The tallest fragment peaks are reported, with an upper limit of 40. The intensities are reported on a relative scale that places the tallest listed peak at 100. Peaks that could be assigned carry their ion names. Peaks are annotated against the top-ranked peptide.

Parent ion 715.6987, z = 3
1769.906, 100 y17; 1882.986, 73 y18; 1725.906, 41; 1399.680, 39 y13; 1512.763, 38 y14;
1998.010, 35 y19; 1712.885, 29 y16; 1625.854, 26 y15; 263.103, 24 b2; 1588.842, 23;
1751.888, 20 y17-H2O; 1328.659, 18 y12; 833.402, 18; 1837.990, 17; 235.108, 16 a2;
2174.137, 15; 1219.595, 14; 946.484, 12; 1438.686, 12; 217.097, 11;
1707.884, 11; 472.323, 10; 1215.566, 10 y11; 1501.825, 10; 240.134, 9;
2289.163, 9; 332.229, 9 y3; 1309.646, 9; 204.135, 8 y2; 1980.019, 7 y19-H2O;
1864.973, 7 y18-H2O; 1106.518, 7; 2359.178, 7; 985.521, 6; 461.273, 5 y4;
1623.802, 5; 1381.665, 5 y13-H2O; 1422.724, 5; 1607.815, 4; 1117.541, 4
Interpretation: FDLGSLLALH[Carbamidomethyl]GEGSTEEKGK
Assignment confidence: less likely, 30%
Alternative assignments: FDLGSLLALHGE[Carbamidomethyl]GSTEEKGK, less likely, 20%; FDLGSLLALHGEGSTE[Carbamidomethyl]EKGK, less likely, 20%; something unlisted, less likely, 30%
The doubt is over which residue is modified.
Measured neutral mass: 2144.074 Da

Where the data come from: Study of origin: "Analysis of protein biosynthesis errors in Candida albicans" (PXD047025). Sample species: Candida albicans. Recorded for this sample: strain: T0; genotype: wild type; material: cells; medium: YPD; time: exponential phase (OD 1.0-1.5). Digested with trypsin. Instrument | Q Exactive.